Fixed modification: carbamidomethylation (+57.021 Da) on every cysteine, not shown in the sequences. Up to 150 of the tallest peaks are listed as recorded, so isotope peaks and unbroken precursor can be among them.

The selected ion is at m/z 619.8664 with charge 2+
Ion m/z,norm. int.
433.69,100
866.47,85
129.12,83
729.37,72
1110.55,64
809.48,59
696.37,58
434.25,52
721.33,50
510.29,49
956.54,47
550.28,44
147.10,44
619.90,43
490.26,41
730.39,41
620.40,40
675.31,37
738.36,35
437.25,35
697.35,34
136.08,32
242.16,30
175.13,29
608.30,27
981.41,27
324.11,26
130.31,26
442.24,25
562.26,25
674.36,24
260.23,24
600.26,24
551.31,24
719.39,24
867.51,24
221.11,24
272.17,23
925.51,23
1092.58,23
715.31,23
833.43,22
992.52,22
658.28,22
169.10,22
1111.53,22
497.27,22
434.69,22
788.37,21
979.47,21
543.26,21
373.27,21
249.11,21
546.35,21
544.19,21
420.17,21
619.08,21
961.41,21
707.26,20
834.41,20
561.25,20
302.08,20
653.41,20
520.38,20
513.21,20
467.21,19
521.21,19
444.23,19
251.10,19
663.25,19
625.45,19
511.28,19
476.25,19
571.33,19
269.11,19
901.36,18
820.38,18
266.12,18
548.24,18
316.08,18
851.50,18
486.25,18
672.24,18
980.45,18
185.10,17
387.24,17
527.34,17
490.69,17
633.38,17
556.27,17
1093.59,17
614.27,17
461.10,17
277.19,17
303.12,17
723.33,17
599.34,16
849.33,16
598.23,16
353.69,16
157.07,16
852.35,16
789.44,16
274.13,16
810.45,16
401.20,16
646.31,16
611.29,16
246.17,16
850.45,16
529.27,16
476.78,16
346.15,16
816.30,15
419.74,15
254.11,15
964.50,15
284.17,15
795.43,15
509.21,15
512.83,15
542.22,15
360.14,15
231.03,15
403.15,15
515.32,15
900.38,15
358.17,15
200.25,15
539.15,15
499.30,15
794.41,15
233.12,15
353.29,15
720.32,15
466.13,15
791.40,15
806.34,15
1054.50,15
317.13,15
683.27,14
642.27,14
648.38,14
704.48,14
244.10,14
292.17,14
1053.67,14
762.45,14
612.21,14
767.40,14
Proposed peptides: {"KGPFIADHLLK": "99%"}
Mods: none | Elemental formula: C59H95N15O14 | Monoisotopic mass: 1237.7183 Da | Intensity explained: 31% | Bond coverage: 10 of 10 | Source protein: Small ribosomal subunit protein uS19 (rpsS, Q110B1) | Residues: 7-17 | Taxon: Trichodesmium erythraeum | Order not shown by the fragments: none
Fragment annotation: 433.69 (b8++); 866.47 (b8+); 129.12 (y1-H2O+); 729.37 (b7+); 1110.55 (y10+); 809.48 (y7+); 696.37 (y6+); 510.29 (y4+); 956.54 (y8+); 147.10 (y1+); 490.26 (b9++); 730.39 (b7+ isotope); 697.35 (y6+ isotope); 242.16 (y2-H2O+); 260.23 (y2+); 867.51 (b8+ isotope); 1092.58 (b10+); 169.10 (b2-NH3+); 1111.53 (y10+ isotope); 979.47 (b9+); 543.26 (b5+); 373.27 (y3+); 625.45 (y5+); 511.28 (y4+ isotope); 266.12 (b3-NH3+); 614.27 (b6+); 810.45 (y7+ isotope); 1053.67 (y9+)

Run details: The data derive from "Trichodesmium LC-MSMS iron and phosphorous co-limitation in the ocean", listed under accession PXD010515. Biological source: Trichodesmium erythraeum IMS101. Recorded for this sample: strain: IMS101. Proteins were subjected to digestion with trypsin. Measurements were performed with Orbitrap Fusion as the instrument. MS2 resolution: low (0.5 m/z tolerance).